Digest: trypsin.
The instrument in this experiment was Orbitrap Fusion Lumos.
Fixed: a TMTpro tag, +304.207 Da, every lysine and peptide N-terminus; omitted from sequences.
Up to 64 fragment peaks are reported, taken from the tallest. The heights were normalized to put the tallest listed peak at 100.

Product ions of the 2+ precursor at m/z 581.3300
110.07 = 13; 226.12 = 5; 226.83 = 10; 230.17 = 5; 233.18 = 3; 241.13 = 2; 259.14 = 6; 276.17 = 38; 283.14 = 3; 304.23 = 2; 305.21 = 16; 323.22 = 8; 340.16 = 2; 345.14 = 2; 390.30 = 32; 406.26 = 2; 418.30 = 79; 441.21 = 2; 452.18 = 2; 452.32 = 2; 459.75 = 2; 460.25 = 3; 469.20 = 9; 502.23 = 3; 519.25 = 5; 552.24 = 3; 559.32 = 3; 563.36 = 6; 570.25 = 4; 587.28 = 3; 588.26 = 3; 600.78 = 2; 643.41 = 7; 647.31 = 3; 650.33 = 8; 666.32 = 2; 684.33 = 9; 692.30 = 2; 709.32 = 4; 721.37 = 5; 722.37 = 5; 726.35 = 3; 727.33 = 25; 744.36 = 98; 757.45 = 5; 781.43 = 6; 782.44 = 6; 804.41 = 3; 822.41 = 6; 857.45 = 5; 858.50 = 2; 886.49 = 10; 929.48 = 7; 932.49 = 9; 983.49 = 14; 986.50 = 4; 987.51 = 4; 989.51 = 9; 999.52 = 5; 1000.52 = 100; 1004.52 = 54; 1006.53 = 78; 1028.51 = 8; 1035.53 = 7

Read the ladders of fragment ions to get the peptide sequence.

The neutral mass is 1160.645 Da for the 2+ precursor at m/z 581.3300.

For the y series, read from the C-terminus and start from water plus a proton (19.018):
y2 276.17: +257.15 = tentatively R + T, order unknown
y ion 519.25: +243.08 = tentatively D + Q, or E + N, order unknown
y ion 647.31: +128.06 = Q
y ion 744.36: +97.05 = P
From the end of the y ladder to the whole peptide (MH+): 417.29 = L/I with the terminal +304.21

b ions read from the N-terminal end; the starting point is a proton (1.007):
b1 418.30: +417.29 = L/I with the terminal +304.21
b3 643.41: +225.11 = tentatively P + Q, order unknown
b ion 757.45: +114.04 = possibly N, or G + G
b ion 886.49: +129.04 = E
End of the b ladder to MH+ - H2O: 257.15 = tentatively R + T, order unknown

Reading, N- to C-terminus: LPQ[114.04 Da]E[257.15 Da] (unresolved stretches are given as masses). Read L as L or I.

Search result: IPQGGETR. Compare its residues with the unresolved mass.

GG accounts for the 114.04 gap (calc. 114.043).
TR accounts for the 257.15 gap (calc. 257.149).
Peptide mass: 1160.647 Da (calculated).

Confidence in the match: secure, 98%
Assigned peaks: y(2)-NH3 259.14, y(2) 276.17, PQG internal 283.14, whole tag 305.21, PQGG internal 340.16, GGET internal 345.14, a(1) 390.30, b(1) 418.30, PQGGE internal 469.20, y(5)-NH3 502.23, y(5) 519.25, PQGGET internal 570.25, b(3) 643.41, y(6) 647.31, y(7)-H2O 726.35, y(7)-NH3 727.33, y(7) 744.36, b(5) 757.45, a(6) 858.50, b(6) 886.49